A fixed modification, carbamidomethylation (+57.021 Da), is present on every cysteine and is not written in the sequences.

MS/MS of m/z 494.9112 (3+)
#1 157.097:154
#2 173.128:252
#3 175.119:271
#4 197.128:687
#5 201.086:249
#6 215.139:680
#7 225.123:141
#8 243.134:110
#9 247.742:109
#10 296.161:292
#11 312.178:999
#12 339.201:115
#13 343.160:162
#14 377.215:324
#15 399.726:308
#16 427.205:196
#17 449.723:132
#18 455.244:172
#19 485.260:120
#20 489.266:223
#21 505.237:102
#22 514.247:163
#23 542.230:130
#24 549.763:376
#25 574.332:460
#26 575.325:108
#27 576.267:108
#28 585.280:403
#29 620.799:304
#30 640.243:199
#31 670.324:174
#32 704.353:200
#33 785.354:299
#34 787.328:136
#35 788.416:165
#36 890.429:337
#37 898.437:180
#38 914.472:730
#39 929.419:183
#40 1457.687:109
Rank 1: EIAAAEIDKDDHR
Match confidence: firm, 99%
Close rivals: none found
Mods: none; Precursor mass error: +0.5 ppm; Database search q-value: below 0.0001; Source protein: Succinyl-CoA ligase beta subunit (sucC1, O67330); Location: 240-252; Protein's organism: Aquifex aeolicus; Observed mass: 1481.712 Da; Stretches of unproven order: E1-I2
Fragment annotation:
- 175.119: y(1)
- 201.086: int. AE
- 215.139: a(2)
- 225.123: b(2)-H2O
- 243.134: b(2)
- 296.161: b(3)-H2O
- 312.178: y(2)
- 343.160: int. AAAE
- 427.205: y(3)
- 449.723: y(7)^2
- 505.237: y(8)-H2O^2
- 514.247: y(8)^2
- 542.230: y(4)
- 549.763: y(9)^2
- 620.799: y(11)^2
- 670.324: y(5)
- 785.354: y(6)
- 898.437: y(7)

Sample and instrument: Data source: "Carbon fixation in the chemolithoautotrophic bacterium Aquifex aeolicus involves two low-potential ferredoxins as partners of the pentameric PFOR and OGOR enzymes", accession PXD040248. The sample was taken from Aquifex aeolicus. Recorded for this sample: strain: VF5; material: cells; medium: SME mineral medium with H2/CO2 and thiosulfate; time: late exponential phase; extract: soluble fraction. Enzyme: trypsin. Instrument and fragmentation method: Q Exactive, HCD.